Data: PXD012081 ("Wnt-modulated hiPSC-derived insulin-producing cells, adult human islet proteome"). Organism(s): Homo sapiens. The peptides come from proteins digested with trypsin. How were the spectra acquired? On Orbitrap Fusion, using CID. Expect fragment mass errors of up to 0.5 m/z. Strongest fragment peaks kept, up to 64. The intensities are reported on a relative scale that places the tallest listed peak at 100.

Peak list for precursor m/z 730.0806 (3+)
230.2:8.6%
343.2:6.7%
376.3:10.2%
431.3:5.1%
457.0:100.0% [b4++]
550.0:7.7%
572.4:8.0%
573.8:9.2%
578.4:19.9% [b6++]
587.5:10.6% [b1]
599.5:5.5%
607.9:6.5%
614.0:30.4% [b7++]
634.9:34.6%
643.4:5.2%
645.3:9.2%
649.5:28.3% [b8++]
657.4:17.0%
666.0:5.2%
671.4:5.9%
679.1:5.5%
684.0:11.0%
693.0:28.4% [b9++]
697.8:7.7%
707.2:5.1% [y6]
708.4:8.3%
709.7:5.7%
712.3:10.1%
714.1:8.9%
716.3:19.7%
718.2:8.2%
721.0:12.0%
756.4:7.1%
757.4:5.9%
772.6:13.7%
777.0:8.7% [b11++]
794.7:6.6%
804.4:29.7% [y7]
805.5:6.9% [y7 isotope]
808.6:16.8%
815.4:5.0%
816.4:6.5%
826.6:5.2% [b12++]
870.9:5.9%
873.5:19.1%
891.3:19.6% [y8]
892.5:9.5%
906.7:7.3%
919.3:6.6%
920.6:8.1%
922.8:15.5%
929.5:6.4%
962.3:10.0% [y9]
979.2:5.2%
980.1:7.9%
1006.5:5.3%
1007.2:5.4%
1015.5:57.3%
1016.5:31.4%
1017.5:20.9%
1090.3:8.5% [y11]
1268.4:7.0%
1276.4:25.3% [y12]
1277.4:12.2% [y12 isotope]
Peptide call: [TMT6plex]-K[TMT6plex]PIDWGAASPAVQSFR
How sure: 99%
Modifications: a TMT 6/10/11-plex tag on the N-terminus and a TMT 6/10/11-plex tag on K1
Molecular formula: C95[13C]8H160N24[15N]2O26
Calculated monoisotopic mass: 2187.2206 Da
Protein match: Gamma-crystallin S (CRYGS, P22914)
Position in protein: 159-174
Stretches of unproven order: P2-D4, Q13-R16